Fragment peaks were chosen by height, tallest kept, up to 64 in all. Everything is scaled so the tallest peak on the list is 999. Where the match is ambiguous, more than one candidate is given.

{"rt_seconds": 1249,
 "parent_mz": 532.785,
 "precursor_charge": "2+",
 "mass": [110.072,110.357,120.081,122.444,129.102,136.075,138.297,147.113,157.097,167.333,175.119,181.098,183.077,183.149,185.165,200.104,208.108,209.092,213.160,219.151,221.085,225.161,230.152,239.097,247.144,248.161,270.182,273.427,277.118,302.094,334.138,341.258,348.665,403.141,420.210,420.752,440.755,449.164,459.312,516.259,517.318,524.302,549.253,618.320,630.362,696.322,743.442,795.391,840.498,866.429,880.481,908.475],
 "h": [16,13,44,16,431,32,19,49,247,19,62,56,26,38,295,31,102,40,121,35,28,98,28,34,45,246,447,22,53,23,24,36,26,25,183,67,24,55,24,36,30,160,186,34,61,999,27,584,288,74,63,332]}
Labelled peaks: y1+ +K 147.113; y2+ +T 248.161; y4+ +GD 420.210; y5+ +E 549.253; y6+ +F 696.322; y6++ 348.665; y7+ +V 795.391; y8+ +L 908.475; b2+ +GV 157.097; b3+ +L 270.182; y2-H2O+ 230.152; a2+ 129.102; int. VL-CO 185.165; int. VL 213.160; int. VF-CO 219.151; int. VF 247.144; int. FE 277.118; int. FEG 334.138; imm. F 120.081
Candidates, best first:
1. GVLVFEGDTK (99%)
Molecular formula: C48H77N11O16
Theoretical neutral mass: 1063.5550 Da
From protein: Band 4.1-like protein 5 (EPB41L5, Q9HCM4)
Residues: 253-262
Protein's organism: Homo sapiens
Precursor neutral mass: 1063.555 Da

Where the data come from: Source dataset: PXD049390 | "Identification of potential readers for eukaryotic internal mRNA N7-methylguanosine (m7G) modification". Sample: Homo sapiens. Conditions of this sample: strain: HepG2; material: cell lysate; extract: biotinylated RNA probe streptavidin pull-down; fraction: gel band 05. Enzymatic digestion was performed using trypsin. The mass spectrometer used for acquisition was Orbitrap Fusion Lumos.